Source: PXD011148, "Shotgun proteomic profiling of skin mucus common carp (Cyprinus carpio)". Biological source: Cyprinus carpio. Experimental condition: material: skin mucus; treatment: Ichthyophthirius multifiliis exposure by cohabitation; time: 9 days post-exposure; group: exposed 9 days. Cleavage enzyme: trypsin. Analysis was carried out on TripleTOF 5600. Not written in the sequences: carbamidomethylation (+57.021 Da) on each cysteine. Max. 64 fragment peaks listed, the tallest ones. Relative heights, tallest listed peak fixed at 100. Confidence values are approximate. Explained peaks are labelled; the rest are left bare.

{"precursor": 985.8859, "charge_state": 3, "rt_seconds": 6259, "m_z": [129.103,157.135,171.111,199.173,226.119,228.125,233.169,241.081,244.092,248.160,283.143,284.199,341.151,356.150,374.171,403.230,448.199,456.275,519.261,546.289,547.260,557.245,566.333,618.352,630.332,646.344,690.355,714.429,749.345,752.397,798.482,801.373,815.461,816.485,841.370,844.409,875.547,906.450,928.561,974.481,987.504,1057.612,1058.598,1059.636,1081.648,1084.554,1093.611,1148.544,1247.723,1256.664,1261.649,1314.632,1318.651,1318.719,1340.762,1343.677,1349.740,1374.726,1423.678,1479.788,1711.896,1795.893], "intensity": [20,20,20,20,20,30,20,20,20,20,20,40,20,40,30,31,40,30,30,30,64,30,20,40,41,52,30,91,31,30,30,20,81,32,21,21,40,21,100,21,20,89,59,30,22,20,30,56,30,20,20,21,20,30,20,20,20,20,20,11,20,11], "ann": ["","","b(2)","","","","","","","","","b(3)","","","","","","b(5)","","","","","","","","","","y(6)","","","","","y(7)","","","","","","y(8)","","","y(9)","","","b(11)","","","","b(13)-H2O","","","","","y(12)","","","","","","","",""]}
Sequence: AVLATLKPSSLPSVCLGGFEITPPVVFR (strong)
Modifications: only the fixed ones
Elemental formula: C137H223N33O37S
Calculated monoisotopic mass: 2954.6303 Da
Explained intensity: 27%
Backbone bonds with an ion: 9 of 27
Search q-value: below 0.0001